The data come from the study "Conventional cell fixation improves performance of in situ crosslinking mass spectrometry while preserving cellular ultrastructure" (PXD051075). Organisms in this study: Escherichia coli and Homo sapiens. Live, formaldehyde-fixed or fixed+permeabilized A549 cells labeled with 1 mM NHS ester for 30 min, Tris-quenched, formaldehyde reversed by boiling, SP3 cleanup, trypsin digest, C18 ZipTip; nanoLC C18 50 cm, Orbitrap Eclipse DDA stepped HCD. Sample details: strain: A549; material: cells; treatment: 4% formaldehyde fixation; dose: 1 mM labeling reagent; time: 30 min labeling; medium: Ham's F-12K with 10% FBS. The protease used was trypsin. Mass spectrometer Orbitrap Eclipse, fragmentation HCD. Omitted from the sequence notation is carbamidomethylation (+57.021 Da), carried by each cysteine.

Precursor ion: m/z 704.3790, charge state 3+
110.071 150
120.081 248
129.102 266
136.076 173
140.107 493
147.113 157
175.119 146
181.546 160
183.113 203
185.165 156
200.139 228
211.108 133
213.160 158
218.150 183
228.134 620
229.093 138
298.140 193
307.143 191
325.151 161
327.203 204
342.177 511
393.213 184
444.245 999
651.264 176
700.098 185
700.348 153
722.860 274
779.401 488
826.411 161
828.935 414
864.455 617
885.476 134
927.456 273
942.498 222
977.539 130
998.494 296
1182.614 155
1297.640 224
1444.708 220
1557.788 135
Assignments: 147.113 y1 | 307.143 y2 | 826.411 y6 | 927.456 y7 | 998.494 y8 | 1182.614 y9 | 1297.640 y10 | 1444.708 y11 | 722.860 y11++ | 1557.788 y12 | 779.401 y12++ | 828.935 y13++ | 885.476 y14++ | 942.498 y15++ | 228.134 b2 | 342.177 b3 | 129.102 y1-H2O | 211.108 b2-NH3 | 325.151 b3-NH3 | 200.139 a2 | 185.165 int(LV-CO) | 213.160 int(LV) | 229.093 int(NN) | 327.203 int(NLV) | 120.081 imm. F | 136.076 imm. Y
Assignment: LNNLVLFDK[+56.0262]ATYDKLCK
Posterior probability: 0.90
Also possible: nothing close
Modified residues: propionylation on K9
Molecular formula: C96H155N23O28S
Calculated monoisotopic mass: 2110.1133 Da
Explained intensity: 61%
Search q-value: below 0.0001
From protein: Small ribosomal subunit protein eS25 (RPS25, P62851)
Species: Homo sapiens
Observed mass: 2110.115 Da
Residues the ladder does not order: L1-N2, Y12-L15